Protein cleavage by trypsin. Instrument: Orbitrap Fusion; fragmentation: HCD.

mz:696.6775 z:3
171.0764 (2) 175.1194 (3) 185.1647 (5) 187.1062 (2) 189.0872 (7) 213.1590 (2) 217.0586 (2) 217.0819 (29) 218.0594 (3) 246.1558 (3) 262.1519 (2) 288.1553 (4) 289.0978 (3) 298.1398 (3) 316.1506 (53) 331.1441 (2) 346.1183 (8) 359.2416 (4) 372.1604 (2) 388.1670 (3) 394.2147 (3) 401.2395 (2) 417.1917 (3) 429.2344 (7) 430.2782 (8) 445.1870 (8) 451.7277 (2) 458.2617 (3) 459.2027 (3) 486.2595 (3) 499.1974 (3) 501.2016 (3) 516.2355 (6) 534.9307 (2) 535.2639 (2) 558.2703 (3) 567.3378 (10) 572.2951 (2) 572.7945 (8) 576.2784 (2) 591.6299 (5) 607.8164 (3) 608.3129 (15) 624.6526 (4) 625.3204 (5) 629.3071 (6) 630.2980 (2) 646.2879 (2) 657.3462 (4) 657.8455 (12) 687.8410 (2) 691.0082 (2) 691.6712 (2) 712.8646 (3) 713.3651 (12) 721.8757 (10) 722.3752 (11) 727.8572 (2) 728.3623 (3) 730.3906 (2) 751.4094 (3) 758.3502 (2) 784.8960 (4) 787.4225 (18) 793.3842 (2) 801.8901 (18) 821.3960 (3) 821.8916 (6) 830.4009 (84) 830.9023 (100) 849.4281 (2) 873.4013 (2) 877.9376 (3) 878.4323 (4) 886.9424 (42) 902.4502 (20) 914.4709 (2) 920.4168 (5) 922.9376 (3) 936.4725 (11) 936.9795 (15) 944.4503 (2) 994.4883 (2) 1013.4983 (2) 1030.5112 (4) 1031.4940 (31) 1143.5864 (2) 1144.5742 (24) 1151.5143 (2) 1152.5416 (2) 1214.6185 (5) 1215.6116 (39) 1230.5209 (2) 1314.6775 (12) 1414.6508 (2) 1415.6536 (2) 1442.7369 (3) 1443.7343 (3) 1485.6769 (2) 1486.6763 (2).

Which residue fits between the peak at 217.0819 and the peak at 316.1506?
The gap equals 99.0687 and corresponds to valine (V), which has a residue mass of 99.0684.

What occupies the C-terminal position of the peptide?
Arginine, i.e. R.

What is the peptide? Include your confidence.
1) TDVLGC[Carbamidomethyl]QVALQ[Deamidated]DGYHALAR (confidence 0.99)

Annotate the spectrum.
{"y15++ M+1": 830.9023, "y15++": 830.4009, "b3": 316.1506, "y16++": 886.9424, "y11": 1215.6116, "y9": 1031.4940, "b2": 217.0819, "y10": 1144.5742, "y8": 902.4502, "y14++": 801.8901, "y7": 787.4225, "y11++": 608.3129, "y17++ M+1": 936.9795, "y12": 1314.6775, "y12++": 657.8455, "y17++": 936.4725, "y13++ M+1": 722.3752, "y5": 567.3378, "y13++": 721.8757, "y4": 430.2782, "y10++": 572.7945, "int GC[Carbamidomethyl]Q": 346.1183, "int GC[Carbamidomethyl]QV": 445.1870, "b4": 429.2344, "a2": 189.0872, "y15-NH3++": 821.8916, "y16+++": 591.6299, "int VL-CO": 185.1647, "y3": 359.2416, "a3": 288.1553, "y16-NH3++": 878.4323, "y17+++": 624.6526, "y2": 246.1558, "y1": 175.1194, "int LGC[Carbamidomethyl]Q": 459.2027, "y13 M+1": 1443.7343, "y13": 1442.7369, "int C[Carbamidomethyl]Q": 289.0978, "y7++": 394.2147, "int C[Carbamidomethyl]QV": 388.1670, "int GC[Carbamidomethyl]": 218.0594, "y13-H2O++": 712.8646, "a5": 458.2617, "b5": 486.2595, "b3-H2O": 298.1398, "y16-H2O++": 877.9376, "y15-H2O++": 821.3960, "int VL": 213.1590, "y8++": 451.7277, "y14-NH3++": 793.3842, "int LGC[Carbamidomethyl]": 331.1441, "precursor-NH3+++": 691.0082, "a4": 401.2395, "b9": 944.4503, "b6": 646.2879}